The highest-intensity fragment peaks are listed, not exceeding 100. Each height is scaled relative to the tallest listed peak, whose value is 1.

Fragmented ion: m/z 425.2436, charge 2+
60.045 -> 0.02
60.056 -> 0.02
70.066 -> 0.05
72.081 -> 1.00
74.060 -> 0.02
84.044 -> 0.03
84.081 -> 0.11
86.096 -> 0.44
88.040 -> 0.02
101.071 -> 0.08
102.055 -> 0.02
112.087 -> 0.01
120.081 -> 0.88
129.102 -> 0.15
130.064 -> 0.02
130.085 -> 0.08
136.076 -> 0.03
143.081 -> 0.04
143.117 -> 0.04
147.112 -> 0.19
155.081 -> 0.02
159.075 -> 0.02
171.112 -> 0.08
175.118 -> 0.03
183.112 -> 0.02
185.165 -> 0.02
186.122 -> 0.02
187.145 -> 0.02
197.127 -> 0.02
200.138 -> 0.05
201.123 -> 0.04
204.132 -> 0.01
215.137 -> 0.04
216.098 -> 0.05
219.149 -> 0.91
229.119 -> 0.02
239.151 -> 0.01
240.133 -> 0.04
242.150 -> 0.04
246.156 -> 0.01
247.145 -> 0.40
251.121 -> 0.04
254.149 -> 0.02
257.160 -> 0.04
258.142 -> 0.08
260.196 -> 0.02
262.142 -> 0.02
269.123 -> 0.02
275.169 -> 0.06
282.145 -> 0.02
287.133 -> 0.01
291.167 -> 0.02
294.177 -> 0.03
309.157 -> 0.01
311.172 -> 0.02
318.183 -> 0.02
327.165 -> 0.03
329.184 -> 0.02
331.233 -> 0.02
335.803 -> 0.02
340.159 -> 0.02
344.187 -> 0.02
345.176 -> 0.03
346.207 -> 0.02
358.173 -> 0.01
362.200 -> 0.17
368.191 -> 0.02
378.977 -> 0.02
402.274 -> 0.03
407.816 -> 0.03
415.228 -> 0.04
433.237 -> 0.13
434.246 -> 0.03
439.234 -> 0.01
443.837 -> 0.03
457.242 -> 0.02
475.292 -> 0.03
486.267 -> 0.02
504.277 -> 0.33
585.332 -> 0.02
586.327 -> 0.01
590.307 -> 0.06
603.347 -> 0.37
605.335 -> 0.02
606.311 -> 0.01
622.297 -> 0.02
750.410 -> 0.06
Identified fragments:
147.112,y1
275.169,y2
362.200,y3
433.237,y4
504.277,y5
603.347,y6
750.410,y7
247.145,b2
346.207,b3
129.102,y1-H2O
130.085,y1-NH3
257.160,y2-H2O
258.142,y2-NH3
344.187,y3-H2O
345.176,y3-NH3
415.228,y4-H2O
486.267,y5-H2O
585.332,y6-H2O
586.327,y6-NH3
219.149,a2
143.081,internal AA
143.117,internal VA-CO
159.075,internal AS
171.112,internal VA
216.098,internal SQ
242.150,internal VAA
269.123,internal ASQ-H2O
287.133,internal ASQ
60.045,Imm-S
72.081,Imm-V
84.044,Imm-Q-NH3
84.081,Imm-K-NH3
101.071,Imm-Q
120.081,Imm-F
Putative peptide: VFVAASQK
Conf.: 99%
Formula: C39H64N10O11 | Calculated monoisotopic mass: 848.4756 Da | Share of listed intensity explained: 77% | Backbone bonds with an ion: 7 of 7 | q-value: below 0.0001 | Source protein: Eukaryotic translation initiation factor 3 subunit A (RPG1, P38249) | Position in protein: 432-439 | Measured neutral mass: 848.473 Da | Order taken from the database: none

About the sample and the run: The sample was taken from Saccharomyces cerevisiae. Proteolysis was carried out with trypsin. The instrument was Q Exactive, and the fragmentation method was HCD.